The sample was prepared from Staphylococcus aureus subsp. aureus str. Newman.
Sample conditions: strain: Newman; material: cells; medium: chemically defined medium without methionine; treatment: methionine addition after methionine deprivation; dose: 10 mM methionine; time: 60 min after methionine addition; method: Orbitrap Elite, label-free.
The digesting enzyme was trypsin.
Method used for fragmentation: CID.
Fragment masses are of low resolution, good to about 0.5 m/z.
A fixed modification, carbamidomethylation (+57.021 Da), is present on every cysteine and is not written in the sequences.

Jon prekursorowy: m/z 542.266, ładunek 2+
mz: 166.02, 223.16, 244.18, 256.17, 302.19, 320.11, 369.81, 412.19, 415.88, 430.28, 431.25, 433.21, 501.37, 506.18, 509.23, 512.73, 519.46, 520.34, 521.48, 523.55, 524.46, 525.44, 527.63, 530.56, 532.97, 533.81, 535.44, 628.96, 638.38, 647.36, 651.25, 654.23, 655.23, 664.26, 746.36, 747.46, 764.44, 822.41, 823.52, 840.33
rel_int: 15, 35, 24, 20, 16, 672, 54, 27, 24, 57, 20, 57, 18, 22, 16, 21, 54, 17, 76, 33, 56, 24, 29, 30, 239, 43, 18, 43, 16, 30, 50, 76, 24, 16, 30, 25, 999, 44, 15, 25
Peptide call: HTQGLNIPGM(ox)
Conf.: highly likely, 90%
Theoretical neutral mass: 1082.5179 Da
Cleavages seen: 4 of 9
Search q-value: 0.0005
Source protein: Nucleoid-associated protein NWMN_0443 (NWMN_0443, A6QED3)
Position in protein: 96-105
Order not fixed by the main ion series: H1-N6
Assigned peaks:
* 764.44 = b7
* 320.11 = y3
* 532.97 = precursor-H2O^2
* 433.21 = y4
* 651.25 = b6
* 223.16 = y2
* 746.36 = b7-H2O
* 166.02 = y1